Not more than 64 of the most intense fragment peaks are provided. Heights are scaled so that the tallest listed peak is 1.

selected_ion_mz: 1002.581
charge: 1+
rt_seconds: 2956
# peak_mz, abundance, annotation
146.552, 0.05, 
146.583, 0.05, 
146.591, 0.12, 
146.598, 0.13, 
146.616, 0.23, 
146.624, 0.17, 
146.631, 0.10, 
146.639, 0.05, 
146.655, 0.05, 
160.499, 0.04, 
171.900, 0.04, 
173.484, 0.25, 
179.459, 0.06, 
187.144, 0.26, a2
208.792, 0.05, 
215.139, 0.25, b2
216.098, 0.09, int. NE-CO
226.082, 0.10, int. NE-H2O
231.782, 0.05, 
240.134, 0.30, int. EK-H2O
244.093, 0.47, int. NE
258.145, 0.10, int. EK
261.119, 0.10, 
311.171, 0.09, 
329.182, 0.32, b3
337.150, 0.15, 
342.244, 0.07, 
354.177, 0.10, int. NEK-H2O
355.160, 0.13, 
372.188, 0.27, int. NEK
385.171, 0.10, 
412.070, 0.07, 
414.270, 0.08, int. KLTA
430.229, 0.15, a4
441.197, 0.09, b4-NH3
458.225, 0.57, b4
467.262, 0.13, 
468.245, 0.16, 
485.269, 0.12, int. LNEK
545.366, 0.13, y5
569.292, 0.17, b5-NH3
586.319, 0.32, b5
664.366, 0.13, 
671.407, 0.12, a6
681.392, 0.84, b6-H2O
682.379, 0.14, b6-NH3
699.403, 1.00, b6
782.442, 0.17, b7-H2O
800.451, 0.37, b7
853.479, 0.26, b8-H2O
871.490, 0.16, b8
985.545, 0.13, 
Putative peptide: TLNEKLTAL (99%)
Mods: none; Chemical formula: C44H79N11O15; Bonds covered: 7 of 8; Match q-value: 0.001; Protein: Protein BRICK1 (BRK1, Q8WUW1); Location: 49-57; Observed mass: 1001.574 Da; Residues the ladder does not order: T1-L2

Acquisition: This sample is of Homo sapiens origin. Proteolytic digestion was not part of the sample preparation. Instrument: Orbitrap Fusion.